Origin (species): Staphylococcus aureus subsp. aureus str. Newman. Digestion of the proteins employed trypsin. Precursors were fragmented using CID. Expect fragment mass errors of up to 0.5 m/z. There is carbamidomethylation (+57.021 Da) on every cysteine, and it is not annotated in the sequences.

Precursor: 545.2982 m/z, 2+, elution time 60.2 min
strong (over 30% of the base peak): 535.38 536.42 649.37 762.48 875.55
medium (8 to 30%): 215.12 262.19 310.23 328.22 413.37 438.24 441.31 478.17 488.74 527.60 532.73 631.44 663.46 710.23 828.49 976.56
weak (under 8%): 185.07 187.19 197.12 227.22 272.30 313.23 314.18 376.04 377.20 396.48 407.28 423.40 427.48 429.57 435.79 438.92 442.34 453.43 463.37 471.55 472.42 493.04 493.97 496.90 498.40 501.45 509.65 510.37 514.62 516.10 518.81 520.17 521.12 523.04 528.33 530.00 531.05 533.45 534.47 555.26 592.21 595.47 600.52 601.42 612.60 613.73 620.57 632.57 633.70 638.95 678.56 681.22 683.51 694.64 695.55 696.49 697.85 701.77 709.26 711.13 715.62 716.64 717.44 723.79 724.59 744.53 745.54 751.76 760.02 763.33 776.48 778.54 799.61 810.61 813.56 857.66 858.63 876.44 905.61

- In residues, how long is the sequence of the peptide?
  Number of residues: 10.

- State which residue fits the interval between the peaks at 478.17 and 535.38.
  Subtraction gives 57.21, which matches the residue mass of glycine (G) (57.02).

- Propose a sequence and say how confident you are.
  1) ITLLNGTDSR - 99%

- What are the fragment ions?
  a2 187.19 | b2-H2O 197.12 | b2 215.12 | y2 262.19 | b3-H2O 310.23 | b3 328.22 | y3 377.20 | a4 413.37 | b4-H2O 423.40 | y8^2 438.24 | b4 441.31 | b4 isotope 442.34 | y4 478.17 | y9^2 488.74 | y5 535.38 | prec-H2O^2 536.42 | b6-NH3 595.47 | y6 649.37 | y7 762.48 | y7 isotope 763.33 | b8 828.49 | y8 875.55 | y8 isotope 876.44 | y9 976.56

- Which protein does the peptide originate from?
  Uncharacterized hydrolase SAV2581 (SAV2581, Q99R57), residues 222 to 231.

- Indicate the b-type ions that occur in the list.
  b2, b3, b4 and b8.